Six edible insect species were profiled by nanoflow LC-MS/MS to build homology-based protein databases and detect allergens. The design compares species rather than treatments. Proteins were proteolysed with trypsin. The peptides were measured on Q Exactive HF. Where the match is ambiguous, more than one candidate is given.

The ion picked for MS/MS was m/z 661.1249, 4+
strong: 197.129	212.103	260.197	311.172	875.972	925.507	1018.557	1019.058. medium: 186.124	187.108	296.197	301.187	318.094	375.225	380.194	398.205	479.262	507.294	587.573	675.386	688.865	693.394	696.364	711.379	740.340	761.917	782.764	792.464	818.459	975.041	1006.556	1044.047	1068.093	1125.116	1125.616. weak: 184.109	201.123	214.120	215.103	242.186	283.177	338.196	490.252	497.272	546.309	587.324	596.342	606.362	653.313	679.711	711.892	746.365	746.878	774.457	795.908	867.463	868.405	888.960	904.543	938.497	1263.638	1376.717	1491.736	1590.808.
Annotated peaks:
mz,ion
197.129,b2
260.197,y2
212.103,int(PN)
1019.058,y19^2 isotope
875.972,y16^2
311.172,int(VPN)
925.507,y17^2
1018.557,y19^2
761.917,y14^2
818.459,y15^2
782.764,y22^3
792.464,b8
296.197,b3
1125.616,b22-NH3^2
1068.093,y20^2
975.041,y18^2
693.394,b7
398.205,int(PNVS)
675.386,b7-H2O
507.294,b5
375.225,y3
187.108,int(VS)
587.573,y22^4 isotope
1125.116,y21^2
1006.556,b10
186.124,int(GK)
497.272,int(PNVSV)
201.123,int(TV)
868.405,y8
606.362,b6
184.109,int(PN-CO)
587.324,y22^4
867.463,y16-NH3^2
653.313,y5
242.186,y2-H2O
490.252,y4
215.103,int(VD)
596.342,int(PNVSVV)
774.457,b8-H2O
214.120,int(NV)
Top hit: VPVPNVSVVDLTVRLGKGASYDDIK, probability 0.98
Chemical formula: C118H197N31O37; Monoisotopic mass: 2640.4487 Da; Mass error: +8.3 ppm; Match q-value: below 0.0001; Source protein: Glyceraldehyde-3-phosphate dehydrogenase (H8YU84); Residues: 232-256; Precursor neutral mass: 2640.470 Da; Residues whose order the peaks leave open: V1-P2, T12-K17, G18-S20, I24-K25